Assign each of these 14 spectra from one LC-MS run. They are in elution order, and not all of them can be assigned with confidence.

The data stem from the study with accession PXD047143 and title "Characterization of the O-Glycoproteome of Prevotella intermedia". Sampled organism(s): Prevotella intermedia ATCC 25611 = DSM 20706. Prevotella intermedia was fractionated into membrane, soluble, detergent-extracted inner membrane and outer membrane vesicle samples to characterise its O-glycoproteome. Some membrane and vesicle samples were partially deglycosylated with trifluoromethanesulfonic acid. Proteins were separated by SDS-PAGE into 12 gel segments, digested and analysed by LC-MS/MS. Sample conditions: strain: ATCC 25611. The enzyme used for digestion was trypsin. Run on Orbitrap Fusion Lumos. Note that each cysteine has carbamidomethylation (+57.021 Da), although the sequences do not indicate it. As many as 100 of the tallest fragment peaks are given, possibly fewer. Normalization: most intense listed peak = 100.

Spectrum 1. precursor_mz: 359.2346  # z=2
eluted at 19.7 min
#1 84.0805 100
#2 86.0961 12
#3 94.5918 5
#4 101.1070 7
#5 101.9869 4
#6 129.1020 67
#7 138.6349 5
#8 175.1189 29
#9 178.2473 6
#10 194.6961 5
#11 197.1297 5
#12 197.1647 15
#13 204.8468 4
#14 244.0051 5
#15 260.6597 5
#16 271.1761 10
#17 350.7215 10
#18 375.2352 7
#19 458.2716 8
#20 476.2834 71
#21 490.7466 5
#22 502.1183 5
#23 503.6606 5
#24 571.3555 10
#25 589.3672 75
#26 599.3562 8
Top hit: KGGLKSK
Est. probability: 0.45
Alternative assignments: another sequence or form (prob. 0.55)
Measured neutral mass: 716.455 Da
Peak annotations:
mz,ion
589.3672,y6
571.3555,b6
129.1020,y1-H2O
101.1070,a1
350.7215,precursor-NH3²⁺
84.0805,imm. K-NH3
86.0961,imm. L/I

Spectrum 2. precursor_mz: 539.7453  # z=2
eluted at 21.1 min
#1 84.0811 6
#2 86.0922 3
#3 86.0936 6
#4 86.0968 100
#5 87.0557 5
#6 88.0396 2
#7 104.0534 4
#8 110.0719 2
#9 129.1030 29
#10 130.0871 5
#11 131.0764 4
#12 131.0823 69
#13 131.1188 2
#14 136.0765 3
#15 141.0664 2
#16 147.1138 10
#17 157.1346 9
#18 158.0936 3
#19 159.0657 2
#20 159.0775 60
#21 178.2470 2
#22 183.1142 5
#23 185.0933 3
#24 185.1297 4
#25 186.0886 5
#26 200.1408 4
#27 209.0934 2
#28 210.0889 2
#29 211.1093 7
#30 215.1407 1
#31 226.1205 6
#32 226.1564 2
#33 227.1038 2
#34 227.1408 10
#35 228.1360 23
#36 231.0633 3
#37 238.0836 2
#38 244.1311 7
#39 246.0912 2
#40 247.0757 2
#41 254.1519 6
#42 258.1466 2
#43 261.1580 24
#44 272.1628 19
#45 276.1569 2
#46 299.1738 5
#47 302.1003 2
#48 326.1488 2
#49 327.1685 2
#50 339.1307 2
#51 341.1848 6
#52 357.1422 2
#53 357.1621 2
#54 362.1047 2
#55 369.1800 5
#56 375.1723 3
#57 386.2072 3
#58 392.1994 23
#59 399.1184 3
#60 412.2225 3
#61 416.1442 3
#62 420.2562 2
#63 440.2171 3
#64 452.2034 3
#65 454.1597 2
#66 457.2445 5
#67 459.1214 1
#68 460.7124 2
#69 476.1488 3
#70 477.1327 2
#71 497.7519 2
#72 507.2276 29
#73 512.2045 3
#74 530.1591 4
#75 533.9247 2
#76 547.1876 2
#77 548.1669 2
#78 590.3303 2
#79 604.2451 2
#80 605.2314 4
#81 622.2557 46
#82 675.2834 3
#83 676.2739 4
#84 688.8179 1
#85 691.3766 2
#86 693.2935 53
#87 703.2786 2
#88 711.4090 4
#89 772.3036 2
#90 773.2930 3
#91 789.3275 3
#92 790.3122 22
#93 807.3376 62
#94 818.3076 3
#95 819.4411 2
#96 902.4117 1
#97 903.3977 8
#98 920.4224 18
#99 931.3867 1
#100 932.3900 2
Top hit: ITDCANQEK
Est. probability: 0.45
Alternative assignments: another sequence or form (prob. 0.55)
Measured neutral mass: 1077.476 Da
Peak annotations:
mz,ion
147.1138,y1
276.1569,y2
375.1723,y6²⁺
215.1407,b2
675.2834,b6
932.3900,b8
129.1030,y1-H2O
130.0871,y1-NH3
258.1466,y2-H2O
386.2072,y3-H2O
84.0811,imm. K-NH3
86.0968,imm. L/I
87.0557,imm. N
88.0396,imm. D
Likely interfering peptide: SALNANDMNK [z=2] - b2 159.0775, y2 261.1580, b3 272.1628, y3 392.1994, b5 457.2445, y4 507.2276

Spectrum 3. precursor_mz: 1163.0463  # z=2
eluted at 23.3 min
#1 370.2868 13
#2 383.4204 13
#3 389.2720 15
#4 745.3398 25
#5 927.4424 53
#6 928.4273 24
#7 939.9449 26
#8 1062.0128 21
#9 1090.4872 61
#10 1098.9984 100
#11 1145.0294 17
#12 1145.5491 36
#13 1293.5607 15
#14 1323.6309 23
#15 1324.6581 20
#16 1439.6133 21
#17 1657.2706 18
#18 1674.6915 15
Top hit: no reliable match
Measured neutral mass: 2324.078 Da

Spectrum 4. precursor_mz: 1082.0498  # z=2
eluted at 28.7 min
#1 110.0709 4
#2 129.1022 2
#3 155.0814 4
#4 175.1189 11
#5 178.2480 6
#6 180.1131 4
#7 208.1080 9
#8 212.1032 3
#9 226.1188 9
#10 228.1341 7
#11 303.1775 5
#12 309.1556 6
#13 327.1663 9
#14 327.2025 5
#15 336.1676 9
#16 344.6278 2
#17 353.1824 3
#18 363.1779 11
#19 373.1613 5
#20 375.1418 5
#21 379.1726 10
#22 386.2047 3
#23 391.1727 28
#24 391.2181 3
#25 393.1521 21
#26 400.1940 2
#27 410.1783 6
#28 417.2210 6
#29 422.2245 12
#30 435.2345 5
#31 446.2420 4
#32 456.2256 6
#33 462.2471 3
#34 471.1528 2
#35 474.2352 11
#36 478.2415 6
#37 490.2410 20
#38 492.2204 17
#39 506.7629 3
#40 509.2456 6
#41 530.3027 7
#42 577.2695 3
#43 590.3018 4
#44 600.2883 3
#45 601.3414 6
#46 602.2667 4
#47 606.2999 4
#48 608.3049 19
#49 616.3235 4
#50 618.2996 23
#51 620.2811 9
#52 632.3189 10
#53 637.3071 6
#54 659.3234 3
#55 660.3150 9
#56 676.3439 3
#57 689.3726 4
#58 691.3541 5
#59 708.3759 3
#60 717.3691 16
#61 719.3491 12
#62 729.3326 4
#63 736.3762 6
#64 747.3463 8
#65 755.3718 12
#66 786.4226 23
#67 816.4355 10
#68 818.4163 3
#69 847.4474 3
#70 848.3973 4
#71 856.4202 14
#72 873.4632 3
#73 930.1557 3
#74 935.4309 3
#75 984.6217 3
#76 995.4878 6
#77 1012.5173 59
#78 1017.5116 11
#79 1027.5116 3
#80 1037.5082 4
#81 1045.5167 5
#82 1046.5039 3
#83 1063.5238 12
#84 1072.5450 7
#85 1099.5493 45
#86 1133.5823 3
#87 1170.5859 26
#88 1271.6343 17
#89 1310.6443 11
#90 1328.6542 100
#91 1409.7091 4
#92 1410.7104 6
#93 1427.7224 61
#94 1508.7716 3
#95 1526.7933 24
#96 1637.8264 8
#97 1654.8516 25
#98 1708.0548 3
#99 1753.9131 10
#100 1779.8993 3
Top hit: no peptide assigned
Measured neutral mass: 2162.085 Da

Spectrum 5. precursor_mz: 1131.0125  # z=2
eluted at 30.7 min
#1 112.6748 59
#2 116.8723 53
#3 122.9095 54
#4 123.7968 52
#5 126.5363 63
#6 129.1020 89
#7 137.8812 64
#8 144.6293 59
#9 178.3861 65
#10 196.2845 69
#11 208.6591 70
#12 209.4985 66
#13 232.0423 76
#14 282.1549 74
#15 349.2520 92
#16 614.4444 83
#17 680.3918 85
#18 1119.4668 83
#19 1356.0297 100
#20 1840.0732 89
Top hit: KDEDNVVWVGFSM(ox)SESM(ox)LR
Est. probability: 0.30
Alternative assignments: another sequence or form (prob. 0.70)
Measured neutral mass: 2260.010 Da
Peak annotations:
mz,ion
1119.4668,y9

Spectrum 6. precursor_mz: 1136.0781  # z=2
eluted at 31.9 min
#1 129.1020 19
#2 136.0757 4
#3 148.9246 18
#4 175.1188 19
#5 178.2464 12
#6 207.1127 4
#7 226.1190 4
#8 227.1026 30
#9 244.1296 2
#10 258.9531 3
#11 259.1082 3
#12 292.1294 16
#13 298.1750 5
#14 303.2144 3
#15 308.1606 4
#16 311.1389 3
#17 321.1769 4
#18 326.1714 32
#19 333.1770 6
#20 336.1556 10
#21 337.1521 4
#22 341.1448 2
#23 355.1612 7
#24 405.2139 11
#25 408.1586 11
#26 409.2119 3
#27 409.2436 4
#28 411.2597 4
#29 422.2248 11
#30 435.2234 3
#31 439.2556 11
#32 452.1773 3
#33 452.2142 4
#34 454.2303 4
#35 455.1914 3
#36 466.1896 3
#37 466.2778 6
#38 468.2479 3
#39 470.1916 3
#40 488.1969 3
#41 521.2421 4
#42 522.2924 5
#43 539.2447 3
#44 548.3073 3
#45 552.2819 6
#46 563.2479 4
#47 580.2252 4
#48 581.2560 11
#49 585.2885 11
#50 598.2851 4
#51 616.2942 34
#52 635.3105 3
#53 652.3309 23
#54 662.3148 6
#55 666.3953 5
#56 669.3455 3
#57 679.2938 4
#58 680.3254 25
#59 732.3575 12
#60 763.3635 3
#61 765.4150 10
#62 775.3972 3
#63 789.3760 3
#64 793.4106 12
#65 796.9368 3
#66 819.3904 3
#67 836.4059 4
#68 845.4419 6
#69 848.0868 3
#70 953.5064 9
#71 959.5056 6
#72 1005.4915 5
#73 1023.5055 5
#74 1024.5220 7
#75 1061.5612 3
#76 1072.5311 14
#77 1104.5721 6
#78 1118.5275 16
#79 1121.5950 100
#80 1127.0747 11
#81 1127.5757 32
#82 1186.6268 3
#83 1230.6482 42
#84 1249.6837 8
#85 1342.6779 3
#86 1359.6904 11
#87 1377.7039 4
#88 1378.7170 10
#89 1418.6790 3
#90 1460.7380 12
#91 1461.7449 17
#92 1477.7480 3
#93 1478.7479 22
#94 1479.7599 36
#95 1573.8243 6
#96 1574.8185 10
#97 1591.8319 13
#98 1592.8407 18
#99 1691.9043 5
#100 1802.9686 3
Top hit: no reliable match
Measured neutral mass: 2270.142 Da

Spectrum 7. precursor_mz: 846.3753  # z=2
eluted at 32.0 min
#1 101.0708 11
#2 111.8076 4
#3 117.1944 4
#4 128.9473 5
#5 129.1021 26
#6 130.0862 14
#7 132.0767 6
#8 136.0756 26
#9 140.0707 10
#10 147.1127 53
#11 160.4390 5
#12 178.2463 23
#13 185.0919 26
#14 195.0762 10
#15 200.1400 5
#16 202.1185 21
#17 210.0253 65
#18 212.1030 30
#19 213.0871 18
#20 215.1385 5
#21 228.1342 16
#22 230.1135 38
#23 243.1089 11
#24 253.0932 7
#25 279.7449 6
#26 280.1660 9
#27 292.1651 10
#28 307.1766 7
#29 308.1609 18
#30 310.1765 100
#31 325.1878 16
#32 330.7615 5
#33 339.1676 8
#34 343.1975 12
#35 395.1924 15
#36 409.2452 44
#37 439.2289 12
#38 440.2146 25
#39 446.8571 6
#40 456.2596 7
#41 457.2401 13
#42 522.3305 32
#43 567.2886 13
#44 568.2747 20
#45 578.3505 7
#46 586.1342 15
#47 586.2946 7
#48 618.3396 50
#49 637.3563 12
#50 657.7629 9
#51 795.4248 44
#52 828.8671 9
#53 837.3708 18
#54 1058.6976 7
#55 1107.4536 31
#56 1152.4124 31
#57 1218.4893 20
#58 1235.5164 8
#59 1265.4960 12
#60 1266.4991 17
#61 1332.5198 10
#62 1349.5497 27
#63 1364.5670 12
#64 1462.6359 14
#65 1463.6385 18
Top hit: no peptide assigned
Measured neutral mass: 1690.736 Da

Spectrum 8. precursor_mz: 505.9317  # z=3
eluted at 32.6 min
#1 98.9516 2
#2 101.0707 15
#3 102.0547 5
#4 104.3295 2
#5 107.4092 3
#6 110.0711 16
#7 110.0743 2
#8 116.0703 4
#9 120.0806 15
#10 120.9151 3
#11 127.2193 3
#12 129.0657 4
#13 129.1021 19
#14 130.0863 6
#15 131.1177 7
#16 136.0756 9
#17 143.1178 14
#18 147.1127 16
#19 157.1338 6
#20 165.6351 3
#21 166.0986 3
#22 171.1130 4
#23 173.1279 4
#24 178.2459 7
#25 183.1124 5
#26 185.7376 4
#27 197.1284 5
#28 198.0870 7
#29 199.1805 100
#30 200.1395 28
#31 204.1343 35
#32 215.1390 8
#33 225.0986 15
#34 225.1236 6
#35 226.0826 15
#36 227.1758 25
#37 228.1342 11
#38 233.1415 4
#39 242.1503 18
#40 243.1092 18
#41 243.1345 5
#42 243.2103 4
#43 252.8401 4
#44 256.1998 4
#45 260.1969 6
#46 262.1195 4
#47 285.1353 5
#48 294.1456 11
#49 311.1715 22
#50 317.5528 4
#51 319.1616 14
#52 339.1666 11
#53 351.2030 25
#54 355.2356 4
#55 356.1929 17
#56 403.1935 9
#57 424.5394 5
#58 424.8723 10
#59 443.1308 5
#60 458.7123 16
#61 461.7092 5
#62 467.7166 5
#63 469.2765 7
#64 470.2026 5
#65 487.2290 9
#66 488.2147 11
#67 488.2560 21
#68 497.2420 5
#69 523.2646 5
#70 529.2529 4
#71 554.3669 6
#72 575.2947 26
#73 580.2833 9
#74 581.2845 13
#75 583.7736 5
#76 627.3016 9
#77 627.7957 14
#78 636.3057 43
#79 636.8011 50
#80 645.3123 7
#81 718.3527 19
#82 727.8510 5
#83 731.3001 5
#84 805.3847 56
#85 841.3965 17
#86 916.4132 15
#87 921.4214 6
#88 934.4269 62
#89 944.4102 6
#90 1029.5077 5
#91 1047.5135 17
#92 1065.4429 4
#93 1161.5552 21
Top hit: no confident match
Measured neutral mass: 1514.773 Da

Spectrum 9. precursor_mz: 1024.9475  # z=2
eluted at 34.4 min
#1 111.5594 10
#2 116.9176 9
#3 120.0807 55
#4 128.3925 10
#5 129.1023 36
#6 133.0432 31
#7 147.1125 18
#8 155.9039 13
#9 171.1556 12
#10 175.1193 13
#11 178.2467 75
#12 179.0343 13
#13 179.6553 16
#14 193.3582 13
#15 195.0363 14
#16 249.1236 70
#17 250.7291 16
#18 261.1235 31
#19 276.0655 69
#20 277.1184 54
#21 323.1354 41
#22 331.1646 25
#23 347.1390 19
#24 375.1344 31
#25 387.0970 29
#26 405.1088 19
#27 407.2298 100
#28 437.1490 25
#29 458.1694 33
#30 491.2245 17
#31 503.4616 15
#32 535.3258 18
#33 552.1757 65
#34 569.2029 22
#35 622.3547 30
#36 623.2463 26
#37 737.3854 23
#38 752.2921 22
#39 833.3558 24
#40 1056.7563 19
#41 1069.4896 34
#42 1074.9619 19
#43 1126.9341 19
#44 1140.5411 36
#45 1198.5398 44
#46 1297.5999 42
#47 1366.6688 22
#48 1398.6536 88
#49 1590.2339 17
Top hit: unknown
Measured neutral mass: 2047.880 Da

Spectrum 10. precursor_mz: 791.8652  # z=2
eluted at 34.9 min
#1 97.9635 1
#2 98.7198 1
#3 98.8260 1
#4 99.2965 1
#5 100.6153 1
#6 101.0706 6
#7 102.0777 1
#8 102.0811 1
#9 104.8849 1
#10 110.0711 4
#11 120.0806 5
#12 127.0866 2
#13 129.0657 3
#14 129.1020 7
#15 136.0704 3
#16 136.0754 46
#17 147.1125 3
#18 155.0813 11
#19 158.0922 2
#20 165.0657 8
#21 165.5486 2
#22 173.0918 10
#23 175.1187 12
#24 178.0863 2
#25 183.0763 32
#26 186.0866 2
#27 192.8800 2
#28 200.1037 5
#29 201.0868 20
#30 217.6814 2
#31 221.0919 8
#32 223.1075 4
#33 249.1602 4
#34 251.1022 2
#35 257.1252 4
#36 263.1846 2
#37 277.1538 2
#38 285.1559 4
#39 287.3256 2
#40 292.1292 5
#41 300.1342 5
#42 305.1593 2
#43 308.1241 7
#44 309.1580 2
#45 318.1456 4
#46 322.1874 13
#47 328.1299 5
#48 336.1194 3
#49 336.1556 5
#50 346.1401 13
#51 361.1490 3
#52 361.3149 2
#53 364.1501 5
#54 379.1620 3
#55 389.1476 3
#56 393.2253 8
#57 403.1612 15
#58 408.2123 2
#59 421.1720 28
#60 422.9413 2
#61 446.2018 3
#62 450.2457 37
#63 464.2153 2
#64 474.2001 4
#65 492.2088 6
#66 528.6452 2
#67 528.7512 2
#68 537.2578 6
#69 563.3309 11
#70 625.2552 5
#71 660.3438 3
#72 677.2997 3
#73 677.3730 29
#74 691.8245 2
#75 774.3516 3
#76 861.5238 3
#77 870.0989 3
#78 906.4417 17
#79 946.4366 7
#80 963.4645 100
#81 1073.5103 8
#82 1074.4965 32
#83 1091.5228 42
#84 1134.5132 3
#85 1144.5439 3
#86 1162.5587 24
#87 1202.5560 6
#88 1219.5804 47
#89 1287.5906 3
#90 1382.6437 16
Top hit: none found
Measured neutral mass: 1581.716 Da

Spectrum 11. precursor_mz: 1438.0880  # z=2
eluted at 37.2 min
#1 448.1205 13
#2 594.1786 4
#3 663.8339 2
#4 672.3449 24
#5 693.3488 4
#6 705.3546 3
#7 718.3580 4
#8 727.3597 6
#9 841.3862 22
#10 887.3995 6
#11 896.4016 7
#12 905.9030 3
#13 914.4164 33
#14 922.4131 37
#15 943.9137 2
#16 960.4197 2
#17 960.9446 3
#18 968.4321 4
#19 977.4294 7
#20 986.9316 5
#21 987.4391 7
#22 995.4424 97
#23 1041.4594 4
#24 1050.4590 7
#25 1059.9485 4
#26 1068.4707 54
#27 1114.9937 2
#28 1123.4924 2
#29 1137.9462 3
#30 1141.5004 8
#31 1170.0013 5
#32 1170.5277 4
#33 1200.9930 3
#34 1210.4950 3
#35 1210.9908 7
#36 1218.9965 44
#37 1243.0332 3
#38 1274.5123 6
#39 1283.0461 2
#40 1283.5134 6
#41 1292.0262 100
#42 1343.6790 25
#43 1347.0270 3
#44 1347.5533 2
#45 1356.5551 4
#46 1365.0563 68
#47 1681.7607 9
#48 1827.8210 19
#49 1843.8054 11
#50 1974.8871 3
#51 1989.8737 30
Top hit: no peptide assigned
Measured neutral mass: 2874.161 Da

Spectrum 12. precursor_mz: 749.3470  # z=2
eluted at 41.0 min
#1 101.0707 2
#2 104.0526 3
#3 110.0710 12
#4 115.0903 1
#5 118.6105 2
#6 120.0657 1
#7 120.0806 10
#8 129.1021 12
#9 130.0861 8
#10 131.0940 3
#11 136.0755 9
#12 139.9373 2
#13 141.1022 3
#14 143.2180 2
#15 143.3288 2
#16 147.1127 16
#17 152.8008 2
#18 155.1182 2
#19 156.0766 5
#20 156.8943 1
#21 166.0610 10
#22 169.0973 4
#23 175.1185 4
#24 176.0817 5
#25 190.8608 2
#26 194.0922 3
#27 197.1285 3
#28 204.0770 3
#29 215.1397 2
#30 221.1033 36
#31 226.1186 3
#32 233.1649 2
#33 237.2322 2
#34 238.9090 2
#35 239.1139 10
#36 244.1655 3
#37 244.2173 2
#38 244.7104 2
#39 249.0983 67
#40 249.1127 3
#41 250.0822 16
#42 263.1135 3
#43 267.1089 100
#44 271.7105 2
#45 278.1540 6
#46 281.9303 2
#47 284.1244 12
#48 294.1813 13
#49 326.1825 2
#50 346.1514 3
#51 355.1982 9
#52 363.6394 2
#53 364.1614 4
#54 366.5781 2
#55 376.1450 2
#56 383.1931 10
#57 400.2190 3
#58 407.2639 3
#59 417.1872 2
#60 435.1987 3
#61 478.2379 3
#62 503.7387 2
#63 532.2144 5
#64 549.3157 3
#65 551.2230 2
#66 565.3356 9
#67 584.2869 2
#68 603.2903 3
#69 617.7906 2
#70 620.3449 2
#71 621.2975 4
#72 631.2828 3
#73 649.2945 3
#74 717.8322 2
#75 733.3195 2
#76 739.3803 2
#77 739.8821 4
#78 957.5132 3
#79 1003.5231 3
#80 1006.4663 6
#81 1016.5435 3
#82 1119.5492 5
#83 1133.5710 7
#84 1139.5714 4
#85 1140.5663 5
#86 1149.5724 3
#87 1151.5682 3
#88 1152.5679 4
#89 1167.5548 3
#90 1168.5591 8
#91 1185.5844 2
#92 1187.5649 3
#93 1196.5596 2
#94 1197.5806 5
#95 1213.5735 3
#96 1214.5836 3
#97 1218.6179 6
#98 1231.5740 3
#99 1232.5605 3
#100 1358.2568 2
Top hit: unidentified
Measured neutral mass: 1496.679 Da

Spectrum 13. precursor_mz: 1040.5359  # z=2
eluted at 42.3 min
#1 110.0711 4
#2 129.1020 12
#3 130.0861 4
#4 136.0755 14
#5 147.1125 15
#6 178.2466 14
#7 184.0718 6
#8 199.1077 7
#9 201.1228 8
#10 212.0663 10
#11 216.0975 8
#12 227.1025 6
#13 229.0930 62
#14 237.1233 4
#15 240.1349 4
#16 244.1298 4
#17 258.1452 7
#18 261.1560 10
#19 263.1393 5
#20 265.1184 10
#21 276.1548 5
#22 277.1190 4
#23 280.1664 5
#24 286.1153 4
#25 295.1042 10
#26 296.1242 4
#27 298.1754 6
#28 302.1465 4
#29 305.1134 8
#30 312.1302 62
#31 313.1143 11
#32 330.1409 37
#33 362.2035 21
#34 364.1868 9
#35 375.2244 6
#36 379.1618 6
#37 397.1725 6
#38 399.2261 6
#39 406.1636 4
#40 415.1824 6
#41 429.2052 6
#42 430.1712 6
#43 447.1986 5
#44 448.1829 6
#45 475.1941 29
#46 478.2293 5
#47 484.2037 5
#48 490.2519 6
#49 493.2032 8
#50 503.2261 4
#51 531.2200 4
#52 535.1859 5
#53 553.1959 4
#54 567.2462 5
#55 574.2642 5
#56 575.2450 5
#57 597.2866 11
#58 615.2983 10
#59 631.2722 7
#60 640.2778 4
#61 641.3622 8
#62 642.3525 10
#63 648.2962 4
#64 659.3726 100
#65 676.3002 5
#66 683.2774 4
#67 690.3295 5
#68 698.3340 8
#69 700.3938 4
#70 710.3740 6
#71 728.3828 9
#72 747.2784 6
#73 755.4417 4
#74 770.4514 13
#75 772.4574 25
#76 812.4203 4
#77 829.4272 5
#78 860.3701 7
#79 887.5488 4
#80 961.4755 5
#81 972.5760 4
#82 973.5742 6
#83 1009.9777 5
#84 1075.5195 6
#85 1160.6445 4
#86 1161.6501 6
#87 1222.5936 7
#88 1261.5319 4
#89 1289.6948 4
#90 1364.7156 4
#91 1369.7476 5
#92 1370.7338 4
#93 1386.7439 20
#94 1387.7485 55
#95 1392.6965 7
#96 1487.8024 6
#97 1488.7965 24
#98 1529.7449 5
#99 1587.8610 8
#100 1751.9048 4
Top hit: unknown
Measured neutral mass: 2079.057 Da
Several fragments fit a peptide of similar m/z: NNTYVTPESTSILPSITNK [z=2] - y1 147.1125, b2 229.0930, y2 261.1560, b3 330.1409, y3 362.2035, b4 493.2032, y6 659.3726, y7 772.4574, y9 972.5760, y11 1160.6445, y12 1289.6948, y13 1386.7439, y14 1487.8024

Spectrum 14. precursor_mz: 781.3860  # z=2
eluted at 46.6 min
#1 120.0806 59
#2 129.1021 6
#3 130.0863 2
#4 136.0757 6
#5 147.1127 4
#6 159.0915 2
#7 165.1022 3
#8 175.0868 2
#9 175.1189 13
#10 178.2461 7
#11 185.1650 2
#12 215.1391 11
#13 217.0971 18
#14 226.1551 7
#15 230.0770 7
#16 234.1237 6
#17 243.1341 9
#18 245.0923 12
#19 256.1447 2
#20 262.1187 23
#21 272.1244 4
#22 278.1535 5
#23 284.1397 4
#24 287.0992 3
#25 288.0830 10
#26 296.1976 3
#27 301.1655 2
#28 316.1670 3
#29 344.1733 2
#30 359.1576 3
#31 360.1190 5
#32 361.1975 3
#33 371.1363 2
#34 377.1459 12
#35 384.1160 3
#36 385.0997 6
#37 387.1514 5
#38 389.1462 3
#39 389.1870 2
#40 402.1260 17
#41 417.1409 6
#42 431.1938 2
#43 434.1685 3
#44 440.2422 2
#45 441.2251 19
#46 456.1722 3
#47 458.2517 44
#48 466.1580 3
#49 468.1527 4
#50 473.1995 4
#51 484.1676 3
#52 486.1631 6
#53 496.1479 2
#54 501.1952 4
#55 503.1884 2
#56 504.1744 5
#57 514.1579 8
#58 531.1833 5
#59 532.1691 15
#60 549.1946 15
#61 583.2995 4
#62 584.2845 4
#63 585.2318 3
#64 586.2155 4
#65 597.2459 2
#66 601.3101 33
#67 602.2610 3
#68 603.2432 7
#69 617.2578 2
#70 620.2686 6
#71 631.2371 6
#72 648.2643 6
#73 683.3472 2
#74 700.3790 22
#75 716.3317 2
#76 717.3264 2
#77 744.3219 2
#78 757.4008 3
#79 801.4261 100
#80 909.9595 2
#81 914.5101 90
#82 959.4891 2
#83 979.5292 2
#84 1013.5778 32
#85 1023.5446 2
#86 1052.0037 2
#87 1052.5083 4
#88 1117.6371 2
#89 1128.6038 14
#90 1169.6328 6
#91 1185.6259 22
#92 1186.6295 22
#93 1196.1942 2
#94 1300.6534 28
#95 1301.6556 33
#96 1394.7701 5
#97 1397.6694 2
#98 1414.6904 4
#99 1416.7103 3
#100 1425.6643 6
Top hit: no peptide assigned
Measured neutral mass: 1560.757 Da